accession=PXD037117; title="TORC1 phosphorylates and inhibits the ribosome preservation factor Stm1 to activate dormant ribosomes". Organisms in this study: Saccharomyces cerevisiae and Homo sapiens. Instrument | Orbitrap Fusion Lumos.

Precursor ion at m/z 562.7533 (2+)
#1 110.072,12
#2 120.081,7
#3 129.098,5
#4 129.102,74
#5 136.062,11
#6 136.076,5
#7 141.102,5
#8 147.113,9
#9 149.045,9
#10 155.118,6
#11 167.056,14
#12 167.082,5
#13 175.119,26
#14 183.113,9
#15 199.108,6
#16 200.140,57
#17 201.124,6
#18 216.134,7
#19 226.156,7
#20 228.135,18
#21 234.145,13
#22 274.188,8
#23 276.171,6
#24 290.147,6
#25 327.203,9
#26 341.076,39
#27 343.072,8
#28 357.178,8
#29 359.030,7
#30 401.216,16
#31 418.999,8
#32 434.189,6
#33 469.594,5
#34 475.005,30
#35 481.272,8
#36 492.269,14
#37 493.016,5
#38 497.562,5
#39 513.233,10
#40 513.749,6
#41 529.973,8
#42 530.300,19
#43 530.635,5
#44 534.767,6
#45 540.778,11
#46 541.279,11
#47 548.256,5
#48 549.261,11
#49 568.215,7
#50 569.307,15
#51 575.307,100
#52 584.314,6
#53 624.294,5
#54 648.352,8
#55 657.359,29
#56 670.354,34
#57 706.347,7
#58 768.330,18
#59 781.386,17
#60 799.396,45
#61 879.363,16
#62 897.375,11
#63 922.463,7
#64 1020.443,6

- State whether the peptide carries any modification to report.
  Yes, specifically phosphorylation on S6.

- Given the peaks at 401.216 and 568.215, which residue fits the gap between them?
  Spacing 166.999 -> serine (S) with phosphorylation, residue mass 166.998.

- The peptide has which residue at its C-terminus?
  Arginine [R].

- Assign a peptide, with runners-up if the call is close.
  NLETVS[Phospho]PER
Reliability: 99%

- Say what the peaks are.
  y1	175.119
y3	401.216
y4	568.215
y6	768.330
y7	897.375
b2	228.135
b3	357.178
y5-H3PO4	569.307
y6-H3PO4	670.354
y7-H3PO4	799.396
y7-H2O	879.363
a2	200.140

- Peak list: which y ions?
  y1, y3, y4, y6 and y7.

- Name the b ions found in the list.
  b2 and b3.

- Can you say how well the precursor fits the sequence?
  Against the calculated m/z of 562.7528, the error is +0.9 ppm.

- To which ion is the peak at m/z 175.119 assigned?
  For m/z 175.119, the assignment is y1: the last residue (R), charge 1+.